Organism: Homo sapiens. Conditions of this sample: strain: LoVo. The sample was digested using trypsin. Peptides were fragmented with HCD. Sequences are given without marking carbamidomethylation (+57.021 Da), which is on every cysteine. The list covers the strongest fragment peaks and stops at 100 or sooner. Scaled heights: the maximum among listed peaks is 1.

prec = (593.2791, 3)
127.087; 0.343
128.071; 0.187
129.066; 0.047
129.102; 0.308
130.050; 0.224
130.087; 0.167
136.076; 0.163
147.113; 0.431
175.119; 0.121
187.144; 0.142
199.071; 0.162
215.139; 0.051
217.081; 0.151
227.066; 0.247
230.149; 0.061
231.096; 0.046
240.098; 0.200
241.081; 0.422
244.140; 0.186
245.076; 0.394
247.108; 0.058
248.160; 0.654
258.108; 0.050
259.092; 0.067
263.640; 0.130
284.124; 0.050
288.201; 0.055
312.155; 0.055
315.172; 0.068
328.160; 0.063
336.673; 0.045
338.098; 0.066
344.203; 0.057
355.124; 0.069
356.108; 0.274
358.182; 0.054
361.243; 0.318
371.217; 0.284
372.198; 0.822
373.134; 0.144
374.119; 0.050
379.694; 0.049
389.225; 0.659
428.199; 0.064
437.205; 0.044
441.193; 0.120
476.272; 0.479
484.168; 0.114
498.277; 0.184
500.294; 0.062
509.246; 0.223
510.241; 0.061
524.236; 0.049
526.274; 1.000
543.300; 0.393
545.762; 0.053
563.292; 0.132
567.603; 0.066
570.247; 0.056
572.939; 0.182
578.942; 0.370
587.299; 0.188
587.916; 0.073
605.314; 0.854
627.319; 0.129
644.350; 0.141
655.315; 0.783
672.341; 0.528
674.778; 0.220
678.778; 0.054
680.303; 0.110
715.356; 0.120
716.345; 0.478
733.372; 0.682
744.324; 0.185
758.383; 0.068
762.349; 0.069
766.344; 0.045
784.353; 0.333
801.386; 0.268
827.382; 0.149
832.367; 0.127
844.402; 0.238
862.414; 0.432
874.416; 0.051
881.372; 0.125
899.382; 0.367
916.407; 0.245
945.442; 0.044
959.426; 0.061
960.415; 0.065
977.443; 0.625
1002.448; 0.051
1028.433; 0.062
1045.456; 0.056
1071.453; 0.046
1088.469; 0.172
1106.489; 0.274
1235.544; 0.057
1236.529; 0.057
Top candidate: RSQK[Carbamyl]EEDEQEDLTK
Confidence in the match: medium
Not ruled out: [Carbamyl]-RSQKEEDEQEDLTK [very low]
Too few site-determining ions to place the modification firmly.
Taxon: Homo sapiens | Observed mass: 1776.815 Da
Fragment assignments for the first candidate:
129.102 y1-H2O+
130.087 y1-NH3+
147.113 y1+
187.144 internal LT-CO
215.139 internal LT
217.081 internal ED-CO
227.066 internal ED-H2O
230.149 y2-H2O+
231.096 internal EE-CO
240.098 internal EQ-H2O
241.081 internal EE-H2O
244.140 b2+
245.076 internal ED
248.160 y2+
258.108 internal EQ
259.092 internal EE
263.640 b4-NH3++
328.160 b5-NH3++
336.673 b5++
344.203 a3+
355.124 internal DEQ-H2O
356.108 internal EED-H2O
358.182 y6-H2O++
361.243 y3+
372.198 b3+
373.134 internal DEQ
374.119 internal EED
476.272 y4+
526.274 b4-NH3+
543.300 b4+
587.299 y5-H2O+
605.314 y5+
644.350 a5+
655.315 b5-NH3+
672.341 b5+
715.356 y6-H2O+
716.345 y6-NH3+
733.372 y6+
784.353 b6-NH3+
801.386 b6+
844.402 y7-H2O+
862.414 y7+
899.382 b7-NH3+
916.407 b7+
959.426 y8-H2O+
960.415 y8-NH3+
977.443 y8+
1028.433 b8-NH3+
1045.456 b8+
1088.469 y9-H2O+
1106.489 y9+